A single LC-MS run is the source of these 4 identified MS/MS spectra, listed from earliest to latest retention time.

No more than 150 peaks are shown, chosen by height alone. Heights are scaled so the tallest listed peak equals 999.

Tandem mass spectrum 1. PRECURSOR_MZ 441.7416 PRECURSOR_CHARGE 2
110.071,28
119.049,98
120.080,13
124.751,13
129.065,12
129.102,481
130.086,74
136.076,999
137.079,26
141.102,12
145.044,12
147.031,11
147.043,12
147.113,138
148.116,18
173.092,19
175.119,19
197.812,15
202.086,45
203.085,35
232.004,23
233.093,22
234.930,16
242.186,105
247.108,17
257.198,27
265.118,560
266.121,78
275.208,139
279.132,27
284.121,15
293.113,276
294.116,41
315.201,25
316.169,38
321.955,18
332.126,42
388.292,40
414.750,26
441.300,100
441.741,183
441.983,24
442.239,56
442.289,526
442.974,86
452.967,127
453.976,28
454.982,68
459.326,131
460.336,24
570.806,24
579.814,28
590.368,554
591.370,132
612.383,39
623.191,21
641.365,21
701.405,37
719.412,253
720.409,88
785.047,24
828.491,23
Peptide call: YEMALKK, probability 0.99
Source protein: Glycolipid transfer protein (GLTP, Q9NZD2)
Fragment matches:
mz,ion
129.102,y1-H2O
130.086,y1-NH3
136.076,imm(Y)
137.079,imm(Y) iso1
147.113,y1
148.116,y1 iso1
203.085,int. MA
242.186,int. LK
257.198,y2-H2O
265.118,a2
266.121,a2 iso1
275.208,y2
293.113,b2
294.116,b2 iso1
316.169,int. MAL
332.126,int. EMA
388.292,y3
441.741,parent²⁺
442.239,parent²⁺ iso1
459.326,y4
590.368,y5
591.370,y5 iso1
701.405,y6-H2O
719.412,y6
720.409,y6 iso1

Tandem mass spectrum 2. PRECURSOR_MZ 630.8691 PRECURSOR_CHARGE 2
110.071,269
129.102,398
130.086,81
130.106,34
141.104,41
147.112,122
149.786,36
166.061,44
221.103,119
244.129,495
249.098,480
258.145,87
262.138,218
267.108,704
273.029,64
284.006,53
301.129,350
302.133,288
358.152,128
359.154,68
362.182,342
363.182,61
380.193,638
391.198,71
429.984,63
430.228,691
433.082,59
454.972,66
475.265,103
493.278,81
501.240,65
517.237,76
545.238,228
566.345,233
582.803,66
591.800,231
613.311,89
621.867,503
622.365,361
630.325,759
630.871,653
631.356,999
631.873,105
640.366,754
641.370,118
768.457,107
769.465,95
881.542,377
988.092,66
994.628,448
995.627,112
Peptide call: EHLLKPLPADK, probability 0.99
Source protein: Glycolipid transfer protein (GLTP, Q9NZD2)
Fragment matches:
mz,ion
110.071,imm(H)
129.102,y1-H2O
130.086,y1-NH3
130.106,y1-H2O iso1
147.112,y1
244.129,y2-H2O
249.098,b2-H2O
262.138,y2
267.108,b2
362.182,b3-H2O
363.182,b3-H2O iso1
380.193,b3
430.228,y4
475.265,b4-H2O
493.278,b4
566.345,y10²⁺
621.867,parent-H2O²⁺
622.365,parent-H2O²⁺ iso1
630.871,parent²⁺
640.366,y6
641.370,y6 iso1
768.457,y7
769.465,y7 iso1
881.542,y8
994.628,y9
995.627,y9 iso1

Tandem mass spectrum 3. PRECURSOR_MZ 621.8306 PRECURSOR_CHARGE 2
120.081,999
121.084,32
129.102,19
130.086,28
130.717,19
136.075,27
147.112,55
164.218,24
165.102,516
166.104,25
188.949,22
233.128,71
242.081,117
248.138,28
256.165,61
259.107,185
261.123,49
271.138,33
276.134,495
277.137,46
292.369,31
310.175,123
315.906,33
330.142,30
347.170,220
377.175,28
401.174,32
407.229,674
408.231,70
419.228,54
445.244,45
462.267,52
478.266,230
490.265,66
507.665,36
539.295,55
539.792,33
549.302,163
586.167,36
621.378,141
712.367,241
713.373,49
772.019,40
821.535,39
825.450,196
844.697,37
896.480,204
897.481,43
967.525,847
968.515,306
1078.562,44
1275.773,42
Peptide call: FQAALYAAPYK, probability 0.99
Source protein: Glycolipid transfer protein (GLTP, Q9NZD2)
Fragment matches:
mz,ion
120.081,imm(F)
121.084,imm(F) iso1
129.102,y1-H2O
130.086,y1-NH3
136.075,imm(Y)
147.112,y1
233.128,int. PY-CO
248.138,a2
256.165,int. AAL
259.107,b2-NH3
261.123,int. PY
271.138,int. QAA
276.134,b2
277.137,b2 iso1
310.175,y2
330.142,b3-NH3
347.170,b3
407.229,y3
408.231,y3 iso1
419.228,int. AALY
478.266,y4
549.302,y5
712.367,y6
713.373,y6 iso1
825.450,y7
896.480,y8
897.481,y8 iso1
967.525,y9
1078.562,y10-NH3

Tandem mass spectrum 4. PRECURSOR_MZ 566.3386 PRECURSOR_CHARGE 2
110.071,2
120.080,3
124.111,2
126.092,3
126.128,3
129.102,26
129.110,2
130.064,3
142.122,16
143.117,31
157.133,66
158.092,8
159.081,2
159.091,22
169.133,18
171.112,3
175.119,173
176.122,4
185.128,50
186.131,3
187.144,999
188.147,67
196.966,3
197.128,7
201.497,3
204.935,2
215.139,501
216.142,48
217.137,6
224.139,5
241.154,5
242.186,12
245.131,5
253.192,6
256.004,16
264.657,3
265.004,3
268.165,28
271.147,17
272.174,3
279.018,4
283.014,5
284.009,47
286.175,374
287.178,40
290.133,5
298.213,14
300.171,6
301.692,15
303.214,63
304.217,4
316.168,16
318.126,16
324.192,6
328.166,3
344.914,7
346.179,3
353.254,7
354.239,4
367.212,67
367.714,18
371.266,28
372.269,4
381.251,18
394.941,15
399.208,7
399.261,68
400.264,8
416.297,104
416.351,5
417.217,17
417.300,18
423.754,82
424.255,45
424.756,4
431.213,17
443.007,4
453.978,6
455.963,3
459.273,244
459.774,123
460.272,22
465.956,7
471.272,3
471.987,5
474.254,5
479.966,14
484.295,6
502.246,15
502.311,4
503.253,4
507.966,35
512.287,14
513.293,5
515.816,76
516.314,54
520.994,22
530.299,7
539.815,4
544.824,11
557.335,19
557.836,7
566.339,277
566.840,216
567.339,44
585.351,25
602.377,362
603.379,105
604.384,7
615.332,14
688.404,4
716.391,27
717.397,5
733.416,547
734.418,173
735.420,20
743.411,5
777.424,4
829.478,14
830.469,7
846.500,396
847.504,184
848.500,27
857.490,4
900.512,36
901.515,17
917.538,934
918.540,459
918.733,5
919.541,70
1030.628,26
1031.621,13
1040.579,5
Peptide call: TLALMWLKR, probability 0.99
Source protein: Glycolipid transfer protein (GLTP, Q9NZD2)
Fragment matches:
mz,ion
157.133,int. LA-CO
158.092,y1-NH3
159.091,imm(W)
175.119,y1
176.122,y1 iso1
185.128,int. LA
186.131,int. LA iso1
187.144,a2
188.147,a2 iso1
197.128,b2-H2O
215.139,b2
216.142,b2 iso1
217.137,int. LM-CO
242.186,int. LK
245.131,int. LM
268.165,b3-H2O
272.174,int. WL-CO
286.175,b3
287.178,b3 iso1
290.133,int. MW-CO
298.213,int. LAL
300.171,int. WL
301.692,y4²⁺
303.214,y2
304.217,y2 iso1
316.168,int. ALM
318.126,int. MW
367.212,y5²⁺
367.714,y5²⁺ iso1
371.266,a4
372.269,a4 iso1
381.251,b4-H2O
399.261,b4
400.264,b4 iso1
416.297,y3
417.300,y3 iso1
423.754,y6²⁺
424.255,y6²⁺ iso1
424.756,y6²⁺ iso2
431.213,int. LMW
459.273,y7²⁺
459.774,y7²⁺ iso1
460.272,y7²⁺ iso2
502.246,int. ALMW
503.253,int. ALMW iso1
512.287,b5-H2O
513.293,b5-H2O iso1
515.816,y8²⁺
516.314,y8²⁺ iso1
530.299,b5
557.335,parent-H2O²⁺
557.836,parent-H2O²⁺ iso1
566.339,parent²⁺
566.840,parent²⁺ iso1
567.339,parent²⁺ iso2
585.351,y4-NH3
602.377,y4
603.379,y4 iso1
604.384,y4 iso2
733.416,y5
734.418,y5 iso1
735.420,y5 iso2
846.500,y6
847.504,y6 iso1
848.500,y6 iso2
900.512,y7-NH3
901.515,y7-NH3 iso1
917.538,y7
918.540,y7 iso1
919.541,y7 iso2
1030.628,y8

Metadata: The sample was prepared from Homo sapiens. The fragmentation method was HCD.